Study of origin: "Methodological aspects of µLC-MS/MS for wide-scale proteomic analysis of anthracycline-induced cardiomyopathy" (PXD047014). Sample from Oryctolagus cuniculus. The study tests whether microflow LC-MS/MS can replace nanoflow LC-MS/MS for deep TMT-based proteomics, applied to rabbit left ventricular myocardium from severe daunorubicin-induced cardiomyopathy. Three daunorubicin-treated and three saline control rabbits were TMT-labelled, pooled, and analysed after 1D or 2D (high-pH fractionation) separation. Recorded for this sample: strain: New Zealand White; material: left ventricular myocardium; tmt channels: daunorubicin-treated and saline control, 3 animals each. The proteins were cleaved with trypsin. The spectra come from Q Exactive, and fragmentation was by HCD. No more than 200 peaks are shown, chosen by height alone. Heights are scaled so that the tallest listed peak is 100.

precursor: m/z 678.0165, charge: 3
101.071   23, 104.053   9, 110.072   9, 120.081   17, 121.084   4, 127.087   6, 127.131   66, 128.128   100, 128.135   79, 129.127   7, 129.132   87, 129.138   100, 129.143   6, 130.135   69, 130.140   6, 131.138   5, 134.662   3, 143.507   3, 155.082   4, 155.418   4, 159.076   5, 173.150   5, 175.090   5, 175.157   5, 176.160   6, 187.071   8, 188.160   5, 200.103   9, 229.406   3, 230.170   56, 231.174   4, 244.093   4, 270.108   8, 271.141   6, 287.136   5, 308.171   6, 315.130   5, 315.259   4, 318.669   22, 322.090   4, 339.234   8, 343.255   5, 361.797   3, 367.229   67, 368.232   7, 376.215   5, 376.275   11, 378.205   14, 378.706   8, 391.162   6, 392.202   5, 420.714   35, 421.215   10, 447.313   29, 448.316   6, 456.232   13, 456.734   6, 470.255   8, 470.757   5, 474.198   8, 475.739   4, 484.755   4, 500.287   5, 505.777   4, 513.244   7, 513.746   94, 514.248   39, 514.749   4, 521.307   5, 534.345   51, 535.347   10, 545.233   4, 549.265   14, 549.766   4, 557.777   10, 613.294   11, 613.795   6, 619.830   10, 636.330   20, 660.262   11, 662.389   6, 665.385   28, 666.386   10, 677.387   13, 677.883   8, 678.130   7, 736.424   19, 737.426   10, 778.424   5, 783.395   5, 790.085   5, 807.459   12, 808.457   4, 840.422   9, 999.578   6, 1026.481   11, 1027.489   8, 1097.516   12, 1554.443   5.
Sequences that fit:
1. (tmt)-HPGDFGADAQAAMSK(tmt)A | very high
Elemental formula: C82[13C]8H140N22[15N]2O27S; Matched intensity: 85%; Backbone bonds with an ion: 13 of 15
Interpreted peaks: 101.071 immonium Q | 104.053 immonium M | 110.072 immonium H | 120.081 immonium F | 121.084 immonium F M+1 | 127.087 PG-28 internal | 127.131 reporter ion | 128.128 reporter ion | 128.135 reporter ion | 129.127 reporter ion | 129.132 reporter ion | 129.138 reporter ion | 129.143 reporter ion | 130.135 reporter ion | 130.140 reporter ion | 131.138 reporter ion | 155.082 PG internal | 159.076 AD-28 internal | 187.071 AD internal | 200.103 AQ internal | 230.170 intact tag | 231.174 intact tag M+1 | 244.093 GAD internal | 270.108 PGD internal | 271.141 AQA internal | 315.130 DAQ internal | 318.669 b4^2+ | 339.234 a1 | 367.229 b1 | 368.232 b1 M+1 | 391.162 DFGA internal | 392.202 b5^2+ | 420.714 b6^2+ | 421.215 b6^2+ M+1 | 447.313 y2 | 448.316 y2 M+1 | 456.232 b7^2+ | 456.734 b7^2+ M+1 | 474.198 PGDFG internal | 513.746 b8^2+ | 514.248 b8^2+ M+1 | 514.749 b8^2+ M+2 | 521.307 b3 | 534.345 y3 | 535.347 y3 M+1 | 545.233 PGDFGA internal | 549.265 b9^2+ | 549.766 b9^2+ M+1 | 613.294 b10^2+ | 613.795 b10^2+ M+1 | 636.330 b4 | 665.385 y4 | 666.386 y4 M+1 | 736.424 y5 | 737.426 y5 M+1 | 783.395 b5 | 807.459 y6 | 808.457 y6 M+1 | 840.422 b6 | 1026.481 b8 | 1027.489 b8 M+1 | 1097.516 b9